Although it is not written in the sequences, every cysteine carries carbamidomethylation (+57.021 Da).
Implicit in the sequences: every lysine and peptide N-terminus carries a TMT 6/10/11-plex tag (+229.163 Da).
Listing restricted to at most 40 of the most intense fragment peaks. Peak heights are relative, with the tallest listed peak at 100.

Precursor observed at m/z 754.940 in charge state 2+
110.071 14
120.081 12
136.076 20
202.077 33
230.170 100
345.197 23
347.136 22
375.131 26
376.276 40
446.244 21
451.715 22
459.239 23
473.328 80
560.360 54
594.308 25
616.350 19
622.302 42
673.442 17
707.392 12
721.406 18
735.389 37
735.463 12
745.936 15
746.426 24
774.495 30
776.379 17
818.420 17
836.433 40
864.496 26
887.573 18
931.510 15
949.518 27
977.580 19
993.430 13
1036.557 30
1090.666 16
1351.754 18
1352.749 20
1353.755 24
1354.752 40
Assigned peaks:
y1 +K: 376.276
y2 +P: 473.328
y3 +S: 560.360
y4 +I: 673.442
y5 +T: 774.495
y6 +L: 887.573
b1 +D: 345.197
b2 +N: 459.239
b3 +Y: 622.302
b4 +L: 735.389
b5 +T: 836.433
b6 +I: 949.518
b7 +S: 1036.557
b5-H2O: 818.420
b6-H2O: 931.510
a3: 594.308
a4: 707.392
parent-H2O++: 745.936
parent-NH3++: 746.426
imm(Y): 136.076
intact tag: 230.170
Interpretation: DNYLTISPK, probability 99%
Chemical formula: C63[13C]8H115N13[15N]2O20 | Monoisotopic mass: 1507.8652 Da | Matched intensity: 64% | Bond coverage: 8 of 8 | Observed mass: 1507.865 Da | Termini: one end was not made by the enzyme

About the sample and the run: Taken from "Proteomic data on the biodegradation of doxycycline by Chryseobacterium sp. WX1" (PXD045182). The sample was sourced from Chryseobacterium sp. P567. Conditions of this sample: strain: WX1; material: cells; time: 24 h; medium: doxycycline degradation medium. The sample was digested using trypsin. These are HCD spectra acquired on Orbitrap Exploris 480.